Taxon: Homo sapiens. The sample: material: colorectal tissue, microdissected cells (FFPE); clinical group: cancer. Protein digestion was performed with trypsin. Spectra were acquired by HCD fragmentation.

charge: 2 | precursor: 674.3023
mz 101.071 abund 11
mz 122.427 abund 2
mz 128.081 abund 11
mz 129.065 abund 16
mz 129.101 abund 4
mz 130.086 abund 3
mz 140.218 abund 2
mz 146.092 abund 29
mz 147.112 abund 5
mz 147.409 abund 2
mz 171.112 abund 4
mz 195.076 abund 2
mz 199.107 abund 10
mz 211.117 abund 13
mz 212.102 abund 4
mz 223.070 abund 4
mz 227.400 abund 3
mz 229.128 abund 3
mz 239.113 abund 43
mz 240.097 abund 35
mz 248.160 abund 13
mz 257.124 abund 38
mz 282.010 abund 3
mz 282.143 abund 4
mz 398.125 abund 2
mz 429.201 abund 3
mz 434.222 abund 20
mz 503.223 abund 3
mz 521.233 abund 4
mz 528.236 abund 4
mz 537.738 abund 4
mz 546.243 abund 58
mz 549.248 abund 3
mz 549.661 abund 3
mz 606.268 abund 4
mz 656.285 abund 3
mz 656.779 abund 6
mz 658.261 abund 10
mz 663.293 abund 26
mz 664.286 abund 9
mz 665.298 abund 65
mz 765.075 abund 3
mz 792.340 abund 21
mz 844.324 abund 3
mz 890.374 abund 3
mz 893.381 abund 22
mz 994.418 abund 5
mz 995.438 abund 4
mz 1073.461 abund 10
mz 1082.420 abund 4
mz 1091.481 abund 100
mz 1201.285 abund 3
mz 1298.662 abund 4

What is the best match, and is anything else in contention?
1. QQPTTEGGDGETK [99%]

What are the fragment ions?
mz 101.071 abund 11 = a1
mz 122.427 abund 2 = none
mz 128.081 abund 11 = none
mz 129.065 abund 16 = none
mz 129.101 abund 4 = y1-H2O
mz 130.086 abund 3 = y1-NH3
mz 140.218 abund 2 = none
mz 146.092 abund 29 = none
mz 147.112 abund 5 = y1
mz 147.409 abund 2 = none
mz 171.112 abund 4 = internal-PT-CO
mz 195.076 abund 2 = none
mz 199.107 abund 10 = internal-PT
mz 211.117 abund 13 = none
mz 212.102 abund 4 = none
mz 223.070 abund 4 = none
mz 227.400 abund 3 = none
mz 229.128 abund 3 = a2
mz 239.113 abund 43 = b2-H2O
mz 240.097 abund 35 = b2-NH3
mz 248.160 abund 13 = y2
mz 257.124 abund 38 = b2
mz 282.010 abund 3 = none
mz 282.143 abund 4 = none
mz 398.125 abund 2 = none
mz 429.201 abund 3 = none
mz 434.222 abund 20 = y4
mz 503.223 abund 3 = none
mz 521.233 abund 4 = none
mz 528.236 abund 4 = none
mz 537.738 abund 4 = y11-NH3++
mz 546.243 abund 58 = y11++
mz 549.248 abund 3 = y5
mz 549.661 abund 3 = none
mz 606.268 abund 4 = y6
mz 656.285 abund 3 = none
mz 656.779 abund 6 = none
mz 658.261 abund 10 = none
mz 663.293 abund 26 = y7
mz 664.286 abund 9 = none
mz 665.298 abund 65 = p-H2O++
mz 765.075 abund 3 = none
mz 792.340 abund 21 = y8
mz 844.324 abund 3 = none
mz 890.374 abund 3 = none
mz 893.381 abund 22 = y9
mz 994.418 abund 5 = y10
mz 995.438 abund 4 = none
mz 1073.461 abund 10 = y11-H2O
mz 1082.420 abund 4 = b11-H2O
mz 1091.481 abund 100 = y11
mz 1201.285 abund 3 = none
mz 1298.662 abund 4 = none

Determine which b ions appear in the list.
b2.

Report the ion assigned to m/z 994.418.
The ion observed at m/z 994.418 is y10. It represents the last 10 residues (TTEGGDGETK), charge 1+.